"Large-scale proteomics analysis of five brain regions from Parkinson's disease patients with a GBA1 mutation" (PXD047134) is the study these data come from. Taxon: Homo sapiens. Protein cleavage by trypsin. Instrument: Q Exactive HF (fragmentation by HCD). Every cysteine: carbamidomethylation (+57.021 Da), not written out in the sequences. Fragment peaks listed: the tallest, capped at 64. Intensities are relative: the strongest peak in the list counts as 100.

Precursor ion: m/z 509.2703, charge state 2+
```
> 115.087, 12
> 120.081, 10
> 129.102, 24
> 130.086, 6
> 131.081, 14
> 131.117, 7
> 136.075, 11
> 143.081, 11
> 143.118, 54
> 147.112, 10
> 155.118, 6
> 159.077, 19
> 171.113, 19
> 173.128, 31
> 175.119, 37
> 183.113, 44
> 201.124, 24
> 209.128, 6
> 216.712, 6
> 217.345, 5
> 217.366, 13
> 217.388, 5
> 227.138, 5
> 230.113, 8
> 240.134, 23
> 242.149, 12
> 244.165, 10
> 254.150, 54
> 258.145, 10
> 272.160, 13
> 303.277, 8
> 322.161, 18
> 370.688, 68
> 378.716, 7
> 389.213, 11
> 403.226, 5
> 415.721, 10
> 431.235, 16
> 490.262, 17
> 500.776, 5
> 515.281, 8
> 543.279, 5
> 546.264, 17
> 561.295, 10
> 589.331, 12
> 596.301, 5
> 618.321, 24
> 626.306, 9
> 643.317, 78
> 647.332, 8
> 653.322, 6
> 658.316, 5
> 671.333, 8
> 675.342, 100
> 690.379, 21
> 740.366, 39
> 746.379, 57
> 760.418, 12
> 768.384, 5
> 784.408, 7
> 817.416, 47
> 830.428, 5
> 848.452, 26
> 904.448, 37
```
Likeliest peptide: LSAAGGGTLDR
Est. probability: 99%
Modified residues: none
Calculated mass: 1016.5251 Da
Error: +1.0 ppm
Intensity explained: 46%
Cleavages seen: 8 of 10
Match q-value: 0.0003
Species: Homo sapiens
Observed mass: 1016.526 Da
What each peak is:
* 675.342 = y(7)
* 746.379 = y(8)
* 254.150 = b(3)-H2O
* 817.416 = y(9)
* 183.113 = b(2)-H2O
* 904.448 = y(10)
* 175.119 = y(1)
* 173.128 = a(2)
* 618.321 = y(6)
* 201.124 = b(2)
* 159.077 = int. SA
* 131.081 = int. SA-CO
* 272.160 = b(3)
* 115.087 = int. AA-CO
* 143.081 = int. AA
* 244.165 = a(3)
* 561.295 = y(5)
* 230.113 = int. SAA
* 403.226 = y(3)
* 658.316 = y(7)-NH3